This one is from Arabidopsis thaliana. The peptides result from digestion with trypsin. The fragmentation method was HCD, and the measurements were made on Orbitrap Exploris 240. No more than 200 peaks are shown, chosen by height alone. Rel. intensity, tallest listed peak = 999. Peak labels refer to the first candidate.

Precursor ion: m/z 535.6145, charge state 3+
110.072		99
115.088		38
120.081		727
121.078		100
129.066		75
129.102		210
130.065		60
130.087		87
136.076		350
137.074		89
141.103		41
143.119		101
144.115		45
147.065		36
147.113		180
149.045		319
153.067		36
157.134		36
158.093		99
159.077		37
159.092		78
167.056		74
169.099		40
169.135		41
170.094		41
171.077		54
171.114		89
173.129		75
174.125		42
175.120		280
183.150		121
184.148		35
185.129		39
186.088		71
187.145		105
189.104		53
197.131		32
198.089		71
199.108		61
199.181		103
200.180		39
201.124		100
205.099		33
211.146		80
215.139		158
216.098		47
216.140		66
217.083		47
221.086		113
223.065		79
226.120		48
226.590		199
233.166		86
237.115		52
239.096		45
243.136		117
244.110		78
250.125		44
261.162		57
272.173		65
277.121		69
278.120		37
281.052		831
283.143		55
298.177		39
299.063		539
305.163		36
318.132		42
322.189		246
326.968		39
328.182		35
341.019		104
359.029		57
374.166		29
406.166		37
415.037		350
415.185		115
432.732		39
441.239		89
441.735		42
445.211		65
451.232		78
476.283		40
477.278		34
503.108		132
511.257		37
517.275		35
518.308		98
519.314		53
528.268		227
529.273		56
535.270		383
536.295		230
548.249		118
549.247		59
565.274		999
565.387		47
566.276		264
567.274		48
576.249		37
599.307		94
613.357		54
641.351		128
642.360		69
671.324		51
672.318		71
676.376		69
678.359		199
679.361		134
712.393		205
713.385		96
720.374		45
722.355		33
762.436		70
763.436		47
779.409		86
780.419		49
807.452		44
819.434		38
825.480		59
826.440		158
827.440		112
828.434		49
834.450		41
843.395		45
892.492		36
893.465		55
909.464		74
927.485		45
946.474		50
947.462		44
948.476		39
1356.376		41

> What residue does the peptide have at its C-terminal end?
R, that is, arginine.

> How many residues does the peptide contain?
The peptide is 14 residues long.

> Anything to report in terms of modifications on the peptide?
Negative.

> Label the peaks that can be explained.
175.120 y1, 322.189 y2, 451.232 y3, 226.120 y3 2+, 565.274 y4, 283.143 y4 2+, 678.359 y5, 779.409 y6, 893.465 y7, 211.146 b2, 528.268 b5, 641.351 b6, 712.393 b7, 826.440 b8, 927.485 b9, 158.093 y1-NH3, 305.163 y2-NH3, 548.249 y4-NH3, 946.474 y8-H2O, 947.462 y8-NH3, 909.464 b9-H2O, 183.150 a2, 613.357 a6, 318.132 int TSE, 415.185 int PTSE, 599.307 int PTSEIA, 120.081 F immonium, 529.273 b5 M+1, 566.276 y4 M+1, 642.360 b6 M+1, 679.361 y5 M+1, 780.419 y6 M+1, 827.440 b8 M+1

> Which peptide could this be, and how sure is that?
LPTSEIANTINEFR [0.99]

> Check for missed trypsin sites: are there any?
Missed sites: 0.

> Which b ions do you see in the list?
b2, b5, b6, b7, b8 and b9.

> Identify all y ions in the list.
y1, y2, y3, y4, y5, y6 and y7.